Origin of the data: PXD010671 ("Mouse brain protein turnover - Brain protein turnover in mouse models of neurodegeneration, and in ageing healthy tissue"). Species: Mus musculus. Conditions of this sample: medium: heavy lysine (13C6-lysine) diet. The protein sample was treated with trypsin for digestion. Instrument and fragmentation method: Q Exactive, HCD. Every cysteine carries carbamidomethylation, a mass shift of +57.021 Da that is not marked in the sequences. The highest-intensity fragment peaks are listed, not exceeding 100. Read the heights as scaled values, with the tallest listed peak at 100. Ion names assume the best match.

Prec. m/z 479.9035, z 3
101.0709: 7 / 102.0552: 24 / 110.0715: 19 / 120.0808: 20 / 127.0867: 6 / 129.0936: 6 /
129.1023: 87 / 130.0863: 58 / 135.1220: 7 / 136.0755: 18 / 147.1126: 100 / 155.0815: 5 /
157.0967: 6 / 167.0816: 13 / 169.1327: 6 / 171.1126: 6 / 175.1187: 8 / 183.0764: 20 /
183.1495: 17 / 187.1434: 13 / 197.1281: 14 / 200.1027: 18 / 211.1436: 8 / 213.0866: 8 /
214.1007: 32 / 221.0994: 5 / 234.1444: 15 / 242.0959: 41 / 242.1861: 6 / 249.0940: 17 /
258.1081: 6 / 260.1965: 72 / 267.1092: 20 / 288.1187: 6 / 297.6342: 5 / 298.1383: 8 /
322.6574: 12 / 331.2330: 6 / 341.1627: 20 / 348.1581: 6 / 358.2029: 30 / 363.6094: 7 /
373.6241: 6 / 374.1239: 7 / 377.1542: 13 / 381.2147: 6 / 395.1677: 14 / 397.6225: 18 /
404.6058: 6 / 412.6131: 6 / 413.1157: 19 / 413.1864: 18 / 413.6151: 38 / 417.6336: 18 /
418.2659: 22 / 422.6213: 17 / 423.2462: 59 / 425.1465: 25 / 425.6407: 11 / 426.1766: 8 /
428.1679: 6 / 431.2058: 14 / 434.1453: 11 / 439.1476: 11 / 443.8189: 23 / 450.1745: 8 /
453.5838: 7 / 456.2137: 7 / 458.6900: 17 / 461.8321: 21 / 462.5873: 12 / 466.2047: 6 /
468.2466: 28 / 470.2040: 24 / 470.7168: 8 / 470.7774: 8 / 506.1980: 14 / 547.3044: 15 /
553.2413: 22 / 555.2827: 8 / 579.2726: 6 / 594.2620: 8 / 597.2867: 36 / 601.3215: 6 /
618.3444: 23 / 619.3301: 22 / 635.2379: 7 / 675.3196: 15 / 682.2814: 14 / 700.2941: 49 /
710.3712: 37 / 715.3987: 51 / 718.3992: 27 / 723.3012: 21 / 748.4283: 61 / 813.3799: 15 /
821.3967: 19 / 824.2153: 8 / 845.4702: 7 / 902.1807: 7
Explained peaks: 101.07 Imm-Q; 102.06 Imm-E; 110.07 Imm-H; 129.10 y1-H2O; 130.09 y1-NH3; 147.11 y1; 183.08 b2-NH3; 200.10 b2; 242.19 y2-H2O; 260.20 y2; 288.12 int AES; 297.63 b5++; 298.14 int EPA; 331.23 y3; 358.20 y7++; 377.15 int QEH-H2O; 395.17 int QEH; 418.27 y4; 466.20 b4; 547.30 y5; 555.28 y10++; 594.26 b5; 601.32 y6-NH3; 618.34 y6; 675.32 y12-NH3++; 715.40 y7; 723.30 b6
Proposed peptide: AQEHQEPAESALK, probability 99%
Chemical formula: C60H96N18O23
Mass error: -0.6 ppm
Intensity explained: 37%
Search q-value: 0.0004
From protein: Ubiquinone biosynthesis O-methyltransferase, mitochondrial (Coq3, Q8BMS4)
Location: 336-348
Organism: Mus musculus
Precursor neutral mass: 1436.689 Da
Residues whose order the peaks leave open: A1-Q2
Looks chimeric with: M[Oxidation]TLESFSK (2+), giving 234.14 y2; 381.21 y3; 468.25 y4; 597.29 y5; 710.37 y6